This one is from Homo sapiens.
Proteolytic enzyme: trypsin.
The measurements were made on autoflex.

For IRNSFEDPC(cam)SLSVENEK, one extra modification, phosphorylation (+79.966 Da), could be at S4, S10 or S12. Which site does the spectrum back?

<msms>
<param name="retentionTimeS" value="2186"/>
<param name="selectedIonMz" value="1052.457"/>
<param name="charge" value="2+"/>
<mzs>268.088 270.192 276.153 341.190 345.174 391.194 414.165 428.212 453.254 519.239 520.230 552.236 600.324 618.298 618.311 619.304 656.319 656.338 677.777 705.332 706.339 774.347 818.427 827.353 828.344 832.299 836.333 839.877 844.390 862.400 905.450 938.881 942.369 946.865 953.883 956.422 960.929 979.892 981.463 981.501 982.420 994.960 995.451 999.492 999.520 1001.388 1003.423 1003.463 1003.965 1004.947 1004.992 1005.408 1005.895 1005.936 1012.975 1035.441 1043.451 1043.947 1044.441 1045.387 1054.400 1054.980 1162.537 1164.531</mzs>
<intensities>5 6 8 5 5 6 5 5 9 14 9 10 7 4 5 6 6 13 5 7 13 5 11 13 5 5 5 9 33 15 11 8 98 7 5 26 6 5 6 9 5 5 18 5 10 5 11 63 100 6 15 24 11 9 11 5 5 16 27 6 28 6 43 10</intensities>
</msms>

With the modification on S4 there is a fit to b6 at 827.353, b7 at 942.369 and y10 at 1162.537; with it on S10 there is not. Compatible with b6 at 827.353, b7 at 942.369 and y10 at 1162.537: S4. Not compatible: S12. Site assignment: S4 (IRNS(ph)FEDPC(cam)SLSVENEK).

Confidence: confident, 99%
Explained peaks: 270.192 [b2], 276.153 [y2], 453.254 [b4-H3PO4], 519.239 [y4], 600.324 [b5-H3PO4], 618.311 [y5], 705.332 [y6], 818.427 [y7], 827.353 [b6], 844.390 [b7-H3PO4], 905.450 [y8], 942.369 [b7], 1003.463 [precursor-H3PO4(2+)], 1003.965 [precursor-H3PO4(2+) iso1], 1043.451 [precursor-H2O(2+)], 1043.947 [precursor-NH3(2+)], 1044.441 [precursor-NH3(2+) iso1], 1162.537 [y10]